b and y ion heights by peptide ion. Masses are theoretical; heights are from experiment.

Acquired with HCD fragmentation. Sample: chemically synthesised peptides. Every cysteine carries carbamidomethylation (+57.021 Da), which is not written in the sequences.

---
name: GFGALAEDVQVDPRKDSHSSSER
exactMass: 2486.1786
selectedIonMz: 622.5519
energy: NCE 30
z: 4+
mz_array: [175.119,205.097,262.119,333.156,395.178,429.213,446.240,565.258,576.287,614.629,643.316,657.644,681.323,700.829,719.017,742.696,750.363,761.703,814.393,863.927,921.440,985.962,1021.480]
intensity_array: [87,172,316,180,71,239,50,35,130,118,999,317,727,103,364,59,114,216,320,105,264,171,161]
ion: ["y1+","b2+","b3+","b4+","y7++","y11+++","b5+","y5+","y15+++","y16+++","y11++","y17+++","y18+++","y12++","y19+++","y20+++","y13++","y21+++","y14++","y15++","y16++","y17++","y18++"]

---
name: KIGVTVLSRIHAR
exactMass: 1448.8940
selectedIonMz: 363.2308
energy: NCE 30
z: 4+
mz_array: [175.119,192.111,242.186,246.156,284.844,299.208,317.866,326.704,370.220,383.215,398.276,426.762,476.296,496.299,499.324,526.820,576.354,598.392,604.865]
intensity_array: [96,7,7,15,38,30,9,14,312,24,73,999,285,32,82,114,9,24,53]
ion: ["y1+","y3++","b2+","y2+","y7+++","b3+","y8+++","y5++","y6++","y3+","b4+","y7++","y8++","y4+","b5+","y9++","y10++","b6+","y11++"]

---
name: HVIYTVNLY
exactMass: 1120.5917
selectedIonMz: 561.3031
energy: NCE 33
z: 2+
mz_array: [182.081,237.135,295.165,350.219,470.766,513.282,614.330,713.398,827.441,940.525]
intensity_array: [586,477,254,377,41,333,672,469,999,111]
ion: ["y1+","b2+","y2+","b3+","b8++","b4+","b5+","b6+","b7+","b8+"]

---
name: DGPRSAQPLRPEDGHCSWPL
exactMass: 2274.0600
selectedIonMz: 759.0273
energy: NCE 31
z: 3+
mz_array: [132.102,229.155,415.234,539.791,652.839,677.304,710.352,712.337,738.863,807.393,887.408,930.924,1023.964]
intensity_array: [14,999,65,30,71,53,197,22,90,211,47,128,233]
ion: ["y1+","y2+","y3+","b10++","b12++","y11++","b13++","b7+","b14++","b15++","b16++","b17++","b18++"]

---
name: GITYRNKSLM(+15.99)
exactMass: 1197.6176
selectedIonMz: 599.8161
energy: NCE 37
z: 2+
mz_array: [166.053,171.113,272.160,279.137,366.169,417.235,460.751,514.763,517.293,591.325,705.368,764.408,833.463,920.495,927.472,1028.519,1033.579]
intensity_array: [999,340,117,214,25,15,380,73,93,146,143,42,457,282,69,170,107]
ion: ["y1+","b2+","b3+","y2+","y3+","b7++","b8++","y8++","b9++","b5+","b6+","y6+","b7+","b8+","y7+","y8+","b9+"]

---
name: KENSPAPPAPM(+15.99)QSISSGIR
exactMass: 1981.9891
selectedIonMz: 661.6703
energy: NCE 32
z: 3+
mz_array: [175.119,258.145,278.640,288.203,314.158,345.224,362.685,372.188,411.211,424.235,432.257,446.730,459.220,495.256,497.753,519.289,546.279,556.273,568.774,581.798,627.310,630.324,632.373,632.803,676.319,678.851,714.369,719.405,724.362,821.415,847.463,892.452,994.499,1091.551,1136.541,1162.589,1259.641]
intensity_array: [54,12,14,5,13,30,130,19,57,10,61,24,43,18,57,257,999,15,10,9,576,31,183,7,14,280,5,298,76,16,381,617,85,171,17,23,23]
ion: ["y1+","b2+","b5++","y2+","b6++","y3+","b7++","b3+","b8++","y8++","y4+","b9++","b4+","b10++","y9++","y5+","y10++","b5+","b11++","y11++","b6+","y12++","y6+","b12++","b13++","y13++","y14++","y7+","b7+","b8+","y8+","b9+","y9+","y10+","b11+","y11+","y12+"]

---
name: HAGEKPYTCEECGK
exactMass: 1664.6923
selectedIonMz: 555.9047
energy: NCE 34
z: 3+
mz_array: [147.113,204.134,209.103,310.661,364.165,392.193,395.167,442.717,493.208,523.262,572.226,587.253,622.250,636.273,729.305,764.824,782.281,883.328,1046.392,1143.445]
intensity_array: [268,305,999,254,395,246,307,174,237,453,418,232,367,230,401,903,558,799,509,962]
ion: ["y1+","y2+","b2+","b6++","y3+","b7++","b4+","b8++","y4+","b5+","y9++","b10++","y5+","y10++","y12++","y13++","y6+","y7+","y8+","y9+"]

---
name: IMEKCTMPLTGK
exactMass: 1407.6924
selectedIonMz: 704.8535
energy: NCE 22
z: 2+
mz_array: [147.113,204.134,245.132,305.182,374.174,515.319,518.270,582.791,646.359,648.311,662.300,747.407,763.348,894.388,907.438,1035.533,1104.525,1164.575,1205.573]
intensity_array: [183,340,385,400,367,823,548,999,155,669,226,216,151,627,879,260,277,461,229]
ion: ["y1+","y2+","b2+","y3+","b3+","y5+","y9++","y10++","y6+","y11++","b5+","y7+","b6+","b7+","y8+","y9+","b9+","y10+","b10+"]

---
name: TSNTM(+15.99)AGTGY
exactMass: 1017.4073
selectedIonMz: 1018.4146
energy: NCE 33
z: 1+
mz_array: [189.087,303.130,404.178,468.209,551.213,622.250]
intensity_array: [159,443,999,317,485,413]
ion: ["b2+","b3+","b4+","y5+","b5+","b6+"]